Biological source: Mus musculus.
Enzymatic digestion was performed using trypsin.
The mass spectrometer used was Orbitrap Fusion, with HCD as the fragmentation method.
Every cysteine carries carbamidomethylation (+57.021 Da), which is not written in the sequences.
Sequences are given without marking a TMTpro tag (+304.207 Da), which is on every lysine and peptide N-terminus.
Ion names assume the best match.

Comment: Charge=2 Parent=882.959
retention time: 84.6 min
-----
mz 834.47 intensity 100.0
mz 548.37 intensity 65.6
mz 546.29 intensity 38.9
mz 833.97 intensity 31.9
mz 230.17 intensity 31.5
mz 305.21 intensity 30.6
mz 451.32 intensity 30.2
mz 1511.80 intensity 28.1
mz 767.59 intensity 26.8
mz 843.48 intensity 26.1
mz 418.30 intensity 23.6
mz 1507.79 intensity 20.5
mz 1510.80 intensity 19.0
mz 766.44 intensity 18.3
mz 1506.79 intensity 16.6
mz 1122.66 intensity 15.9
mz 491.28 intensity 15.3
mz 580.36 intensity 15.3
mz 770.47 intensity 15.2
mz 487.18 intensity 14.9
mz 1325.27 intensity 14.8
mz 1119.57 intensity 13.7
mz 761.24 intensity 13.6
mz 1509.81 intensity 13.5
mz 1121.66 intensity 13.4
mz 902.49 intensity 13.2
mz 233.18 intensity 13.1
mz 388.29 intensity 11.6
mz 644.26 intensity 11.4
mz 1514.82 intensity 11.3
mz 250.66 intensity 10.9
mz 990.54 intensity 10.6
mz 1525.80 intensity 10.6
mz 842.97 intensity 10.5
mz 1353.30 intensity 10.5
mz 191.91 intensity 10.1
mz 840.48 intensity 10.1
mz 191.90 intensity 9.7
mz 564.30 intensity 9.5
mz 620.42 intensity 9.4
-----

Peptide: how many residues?
A total of 10 residues.

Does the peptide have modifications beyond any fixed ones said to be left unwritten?
Yes, this peptide carries phosphorylation on S2.

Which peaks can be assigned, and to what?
{"y1": 451.32, "y2": 548.37, "y4": 840.48, "y7": 1121.66, "b3": 644.26, "b3-H3PO4": 546.29, "b8-H3PO4": 1119.57, "p-H3PO4++": 833.97, "whole tag": 305.21, "y7 13C": 1122.66}

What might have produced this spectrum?
GS[Phospho]DPLAYEPK, 99%

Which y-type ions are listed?
y1, y2, y4 and y7.

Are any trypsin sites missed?
None present.